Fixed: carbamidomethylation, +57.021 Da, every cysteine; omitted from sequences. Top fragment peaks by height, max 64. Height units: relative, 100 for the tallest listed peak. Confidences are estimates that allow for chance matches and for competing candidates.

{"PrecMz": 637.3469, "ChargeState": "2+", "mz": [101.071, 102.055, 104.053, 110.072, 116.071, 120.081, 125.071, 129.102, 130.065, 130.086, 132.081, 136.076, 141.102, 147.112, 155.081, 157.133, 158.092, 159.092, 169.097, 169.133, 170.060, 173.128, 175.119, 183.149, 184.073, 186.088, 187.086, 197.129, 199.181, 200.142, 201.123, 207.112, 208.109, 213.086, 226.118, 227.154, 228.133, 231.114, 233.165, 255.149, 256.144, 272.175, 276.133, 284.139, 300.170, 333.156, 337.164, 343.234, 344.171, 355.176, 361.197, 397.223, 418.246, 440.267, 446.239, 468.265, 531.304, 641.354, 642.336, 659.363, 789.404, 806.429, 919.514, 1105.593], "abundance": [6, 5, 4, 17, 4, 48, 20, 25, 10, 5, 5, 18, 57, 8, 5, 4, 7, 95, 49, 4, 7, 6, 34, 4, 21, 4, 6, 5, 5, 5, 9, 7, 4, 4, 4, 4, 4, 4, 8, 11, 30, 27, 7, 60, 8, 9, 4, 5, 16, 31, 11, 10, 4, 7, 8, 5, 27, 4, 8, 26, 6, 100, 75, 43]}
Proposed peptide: APWIFQGIWR
Reliability: confident
Could also be: nothing close
Modified residues: none | Precursor mass error: +1.9 ppm | Explained intensity: 76% | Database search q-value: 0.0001 | Source protein: CRAL/TRIO domain-containing protein (NCU06877, V5IM77) | Residues: 492-501 | Taxon: Neurospora crassa | Order not shown by the fragments: A1-P2, G7-I8
Peaks accounted for:
* 101.07 = Q immonium
* 120.08 = F immonium
* 141.10 = a2
* 158.09 = y1-NH3
* 159.09 = W immonium
* 169.10 = b2
* 175.12 = y1
* 186.09 = internal QG
* 256.14 = internal PW-CO
* 272.18 = internal WI-CO
* 276.13 = internal FQ
* 284.14 = internal PW
* 300.17 = internal WI
* 333.16 = internal FQG
* 337.16 = b3-H2O
* 344.17 = y2-NH3
* 355.18 = b3
* 361.20 = y2
* 397.22 = internal PWI
* 440.27 = a4
* 446.24 = internal IFQG
* 468.27 = b4
* 531.30 = y4
* 642.34 = y5-NH3
* 659.36 = y5
* 789.40 = y6-NH3
* 806.43 = y6
* 919.51 = y7
* 1105.59 = y8

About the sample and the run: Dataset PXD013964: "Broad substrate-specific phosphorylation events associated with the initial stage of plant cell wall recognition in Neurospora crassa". Sample from Neurospora crassa. Recorded for this sample: strain: FGSC 2489; genotype: wild type; medium: Vogel's salts, pre-grown on 2% sucrose; treatment: glucomannodextrins; dose: 2 mM; time: 2 minute. The protease here was trypsin. Instrument = Q Exactive.